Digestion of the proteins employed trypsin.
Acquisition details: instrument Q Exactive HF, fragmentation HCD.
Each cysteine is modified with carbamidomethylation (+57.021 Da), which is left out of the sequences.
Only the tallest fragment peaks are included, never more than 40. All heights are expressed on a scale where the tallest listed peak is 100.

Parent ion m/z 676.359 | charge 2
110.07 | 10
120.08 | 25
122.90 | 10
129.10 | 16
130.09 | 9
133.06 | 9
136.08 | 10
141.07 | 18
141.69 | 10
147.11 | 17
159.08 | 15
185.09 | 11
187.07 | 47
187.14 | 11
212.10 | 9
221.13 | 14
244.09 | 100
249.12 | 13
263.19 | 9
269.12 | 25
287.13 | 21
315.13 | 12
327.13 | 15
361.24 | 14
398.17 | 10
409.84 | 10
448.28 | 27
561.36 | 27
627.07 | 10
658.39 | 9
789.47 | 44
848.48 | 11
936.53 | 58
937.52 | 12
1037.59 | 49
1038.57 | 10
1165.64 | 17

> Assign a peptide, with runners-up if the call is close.
ADGATFLDISTLK
Confidence in the match: 0.99

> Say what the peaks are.
y1 at 147.11; y3 at 361.24; y4 at 448.28; y5 at 561.36; y7 at 789.47; y8 at 936.53; y9 at 1037.59; y11 at 1165.64; b2 at 187.07; b3 at 244.09; b4 at 315.13; y1-H2O at 129.10; y1-NH3 at 130.09; b5-H2O at 398.17; a2 at 159.08; a4 at 287.13; int. TF-CO at 221.13; int. TF at 249.12; Imm-F at 120.08

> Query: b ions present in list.
b2, b3 and b4.

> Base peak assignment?
The ion b3 gives the peak at m/z 244.09; it corresponds to the first 3 residues (ADG), charge 1+.

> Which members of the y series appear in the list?
y1, y3, y4, y5, y7, y8, y9 and y11.

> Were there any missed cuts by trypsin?
Count: 0.